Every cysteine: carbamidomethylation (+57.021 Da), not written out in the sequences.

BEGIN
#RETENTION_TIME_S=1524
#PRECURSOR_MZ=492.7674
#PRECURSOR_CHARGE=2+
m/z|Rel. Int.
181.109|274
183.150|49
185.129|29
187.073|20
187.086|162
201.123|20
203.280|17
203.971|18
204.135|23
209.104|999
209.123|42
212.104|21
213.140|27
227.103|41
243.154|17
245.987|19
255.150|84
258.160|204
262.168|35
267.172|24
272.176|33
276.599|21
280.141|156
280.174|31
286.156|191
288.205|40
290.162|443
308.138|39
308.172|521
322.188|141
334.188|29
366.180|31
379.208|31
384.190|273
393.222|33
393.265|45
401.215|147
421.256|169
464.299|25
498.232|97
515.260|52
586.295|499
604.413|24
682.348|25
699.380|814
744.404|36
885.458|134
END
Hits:
1. VWLANPER, probability 99%
Mods: none; Molecular formula: C45H69N13O12; Bonds covered: 5 of 7; Measured neutral mass: 983.520 Da; Order not fixed by the main ion series: P6-R8
Marked peaks:
y3 401.215
y4 515.260
y5 586.295
y6 699.380
y7 885.458
b2 286.156
y3-NH3 384.190
y4-NH3 498.232
y6-NH3 682.348
a2 258.160

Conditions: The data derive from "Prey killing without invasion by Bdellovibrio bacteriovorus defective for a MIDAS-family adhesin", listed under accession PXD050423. Recorded for this sample: organism: Escherichia coli prey with Bdellovibrio bacteriovorus predator; strain: B. bacteriovorus HD100 Δbd0875 on E. coli S17-1; material: empty bdelloplasts enriched by Percoll gradient; genotype: predator deletion of bd0875 (MIDAS adhesin). The protease used was trypsin. Note that the data were acquired on Q Exactive with HCD fragmentation.